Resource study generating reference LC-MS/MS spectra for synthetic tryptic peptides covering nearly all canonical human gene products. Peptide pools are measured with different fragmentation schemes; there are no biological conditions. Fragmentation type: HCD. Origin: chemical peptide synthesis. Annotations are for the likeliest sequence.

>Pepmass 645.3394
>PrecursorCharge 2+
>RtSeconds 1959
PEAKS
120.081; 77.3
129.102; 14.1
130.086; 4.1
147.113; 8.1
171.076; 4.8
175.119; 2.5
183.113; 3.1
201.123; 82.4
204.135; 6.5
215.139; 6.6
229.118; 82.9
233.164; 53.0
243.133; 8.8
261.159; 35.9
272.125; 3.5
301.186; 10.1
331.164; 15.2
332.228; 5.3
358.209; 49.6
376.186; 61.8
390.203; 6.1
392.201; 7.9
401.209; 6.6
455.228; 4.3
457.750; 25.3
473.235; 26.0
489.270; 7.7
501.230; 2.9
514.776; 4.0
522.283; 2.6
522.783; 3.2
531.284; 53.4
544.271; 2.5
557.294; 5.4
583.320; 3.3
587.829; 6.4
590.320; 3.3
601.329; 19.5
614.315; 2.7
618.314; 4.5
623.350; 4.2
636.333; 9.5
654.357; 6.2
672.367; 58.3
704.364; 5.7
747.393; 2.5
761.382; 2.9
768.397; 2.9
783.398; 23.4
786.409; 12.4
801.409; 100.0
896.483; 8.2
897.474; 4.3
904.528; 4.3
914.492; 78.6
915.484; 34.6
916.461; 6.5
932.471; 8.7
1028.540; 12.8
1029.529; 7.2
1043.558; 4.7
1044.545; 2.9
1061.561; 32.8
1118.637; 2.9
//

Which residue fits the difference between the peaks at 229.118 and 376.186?
gap=147.068; residue=phenylalanine (F); residue mass=147.068

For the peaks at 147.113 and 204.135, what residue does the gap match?
Delta = 57.022; match: glycine (G) (residue mass 57.021).

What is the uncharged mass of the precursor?
From (m/z − 1.00728) × 2 we get 1288.664 Da.

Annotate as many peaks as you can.
120.081,imm F
129.102,y1-18
130.086,y1-17
147.113,y1
201.123,a2
204.135,y2
215.139,LE-28 internal
229.118,b2
233.164,LF-28 internal
243.133,LE internal
261.159,LF internal
301.186,y3
358.209,y4
376.186,b3
390.203,FLE internal
392.201,y8-18^2
401.209,y8^2
455.228,y5-18
457.750,y9^2
473.235,y5
489.270,b4
522.283,y10-18^2
522.783,y10-18^2 isotope
531.284,y10^2
583.320,y6-18
587.829,y11^2
590.320,a5
601.329,y6
618.314,b5
636.333,prec-18^2
654.357,y7-18
672.367,y7
783.398,y8-18
801.409,y8
896.483,y9-18
897.474,y9-17
914.492,y9
932.471,b8
1043.558,y10-18
1061.561,y10

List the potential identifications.
DLFLEAKDGPGK, probability 99%

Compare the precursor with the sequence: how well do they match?
That is an error of -1.6 ppm, since the calculated m/z is 645.3404.